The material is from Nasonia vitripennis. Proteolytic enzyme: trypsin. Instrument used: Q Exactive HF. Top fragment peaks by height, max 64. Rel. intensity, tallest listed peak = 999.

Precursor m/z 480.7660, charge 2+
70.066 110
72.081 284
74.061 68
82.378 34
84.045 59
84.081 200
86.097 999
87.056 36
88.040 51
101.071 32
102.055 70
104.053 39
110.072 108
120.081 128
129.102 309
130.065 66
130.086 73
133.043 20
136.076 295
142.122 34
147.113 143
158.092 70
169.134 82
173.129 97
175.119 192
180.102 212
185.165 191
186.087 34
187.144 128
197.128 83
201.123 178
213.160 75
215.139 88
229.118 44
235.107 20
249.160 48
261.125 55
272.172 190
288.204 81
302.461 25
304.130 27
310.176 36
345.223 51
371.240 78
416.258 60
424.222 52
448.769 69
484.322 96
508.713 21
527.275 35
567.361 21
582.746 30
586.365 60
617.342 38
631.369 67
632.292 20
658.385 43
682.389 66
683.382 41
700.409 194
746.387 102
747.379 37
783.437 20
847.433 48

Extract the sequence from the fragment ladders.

The neutral mass of the precursor (m/z 480.7660, 2+) is 959.517 Da.

Take water plus a proton (19.018) as the start and read the y series from the C-terminus:
y1 175.119: +156.101 = R
y2 272.172: +97.053 = P
y3 371.240: +99.068 = V
y4 484.322: +113.082 = L/I
y6 746.387: +262.065 = a gap consistent with D + M(+15.99), or M + M
y7 847.433: +101.046 = T
Step from the final y ion to the whole peptide (MH+): 113.09 = L/I

From these steps alone: LT[262.065]LVPR. I and L are not distinguished.

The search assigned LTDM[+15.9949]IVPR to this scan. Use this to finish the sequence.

262.065: DM[+15.9949], 262.062 by calculation
Peptide mass: 959.511 Da (calculated).

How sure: strong
What each peak is:
| m/z | ion |
|---|---|
| 70.066 | immonium P |
| 72.081 | immonium V |
| 74.061 | immonium T |
| 86.097 | immonium L/I |
| 88.040 | immonium D |
| 104.053 | immonium M |
| 158.092 | y1-17 |
| 175.119 | y1 |
| 185.165 | int. IV-28 |
| 187.144 | a2 |
| 197.128 | b2-18 |
| 213.160 | int. IV |
| 215.139 | b2 |
| 261.125 | int. M[+15.9949]I |
| 272.172 | y2 |
| 371.240 | y3 |
| 424.222 | y7^2 |
| 484.322 | y4 |
| 567.361 | y5-64 |
| 682.389 | y6-64 |
| 746.387 | y6 |
| 783.437 | y7-64 |
| 847.433 | y7 |